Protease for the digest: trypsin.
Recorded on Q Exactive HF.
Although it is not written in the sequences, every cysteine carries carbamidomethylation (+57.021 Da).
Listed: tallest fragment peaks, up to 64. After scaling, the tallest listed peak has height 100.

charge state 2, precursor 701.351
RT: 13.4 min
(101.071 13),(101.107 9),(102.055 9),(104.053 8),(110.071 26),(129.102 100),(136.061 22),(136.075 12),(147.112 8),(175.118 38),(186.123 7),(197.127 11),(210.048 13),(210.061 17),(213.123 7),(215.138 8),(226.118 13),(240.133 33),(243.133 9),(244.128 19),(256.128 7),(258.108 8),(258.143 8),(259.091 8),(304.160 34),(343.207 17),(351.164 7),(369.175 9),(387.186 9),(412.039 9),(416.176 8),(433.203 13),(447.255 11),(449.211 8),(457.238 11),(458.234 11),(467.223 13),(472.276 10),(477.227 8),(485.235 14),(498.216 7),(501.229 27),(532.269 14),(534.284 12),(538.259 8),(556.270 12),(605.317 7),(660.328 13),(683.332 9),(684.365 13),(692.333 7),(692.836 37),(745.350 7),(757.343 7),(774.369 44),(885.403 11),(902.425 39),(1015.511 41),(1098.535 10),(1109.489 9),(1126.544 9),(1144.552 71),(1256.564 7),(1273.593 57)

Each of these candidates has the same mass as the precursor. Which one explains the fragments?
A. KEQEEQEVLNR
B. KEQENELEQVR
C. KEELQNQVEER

C. The number of matched b and y ions is 4 for A, 4 for B and 13 for C.

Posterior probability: 0.99
Fragment ions: 1144.552 -> y9 | 1273.593 -> y10 | 774.369 -> y6 | 1015.511 -> y8 | 902.425 -> y7 | 175.118 -> y1 | 692.836 -> p-17^2 | 304.160 -> y2 | 240.133 -> b2-18 | 532.269 -> y4 | 485.235 -> int. ELQN | 101.071 -> imm Q | 433.203 -> y3 | 660.328 -> y5 | 885.403 -> y7-17 | 1098.535 -> b9 | 243.133 -> int. EL | 369.175 -> b3-18 | 101.107 -> a1 | 1126.544 -> y9-18 | 387.186 -> b3 | 102.055 -> imm E | 258.143 -> b2 | 259.091 -> int. EE | 215.138 -> int. EL-28 | 416.176 -> y3-17 | 757.343 -> y6-17 | 1256.564 -> y10-17